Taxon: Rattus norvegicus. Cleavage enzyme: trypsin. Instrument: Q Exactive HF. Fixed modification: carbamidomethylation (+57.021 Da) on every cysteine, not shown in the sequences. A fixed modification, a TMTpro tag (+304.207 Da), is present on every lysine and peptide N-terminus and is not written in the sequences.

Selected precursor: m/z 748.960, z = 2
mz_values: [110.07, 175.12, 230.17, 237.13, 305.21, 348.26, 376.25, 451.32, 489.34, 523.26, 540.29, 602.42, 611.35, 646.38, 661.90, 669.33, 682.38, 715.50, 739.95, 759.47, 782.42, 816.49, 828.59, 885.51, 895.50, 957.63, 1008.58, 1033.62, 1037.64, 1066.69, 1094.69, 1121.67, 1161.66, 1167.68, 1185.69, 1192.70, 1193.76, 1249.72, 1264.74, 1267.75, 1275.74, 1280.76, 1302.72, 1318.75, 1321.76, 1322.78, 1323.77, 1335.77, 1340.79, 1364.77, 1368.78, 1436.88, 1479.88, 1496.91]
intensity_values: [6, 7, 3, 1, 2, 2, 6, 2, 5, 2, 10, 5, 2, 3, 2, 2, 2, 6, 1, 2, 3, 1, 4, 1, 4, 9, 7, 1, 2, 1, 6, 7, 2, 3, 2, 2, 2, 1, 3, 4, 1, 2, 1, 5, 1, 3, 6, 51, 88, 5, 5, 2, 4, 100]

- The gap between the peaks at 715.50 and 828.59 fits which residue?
  With a residue mass of 113.08, leucine or isoleucine (L/I) matches the gap of 113.09.

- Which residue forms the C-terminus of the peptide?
  Arginine, symbol R.

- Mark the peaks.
  110.07 → immonium H
175.12 → y_1
305.21 → cleaved tag
348.26 → a_1
376.25 → b_1
489.34 → b_2
523.26 → y_4-17
540.29 → y_4
602.42 → b_3
661.90 → b_9(2+)
669.33 → y_5
715.50 → b_4
739.95 → p-18(2+)
782.42 → y_6
828.59 → b_5
895.50 → y_7
957.63 → b_6
1008.58 → y_8
1066.69 → a_7
1094.69 → b_7
1121.67 → y_9
1193.76 → b_8
1496.91 → p

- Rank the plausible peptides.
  {"AILLLEHVER": "99%"}
Likely also present: VNQIGSVTESLQACK, charge 3, m/z 748.08; its peaks: y_1 451.32, y_2 611.35, b_3 646.38, y_3 682.38, b_4 759.47, b_5 816.49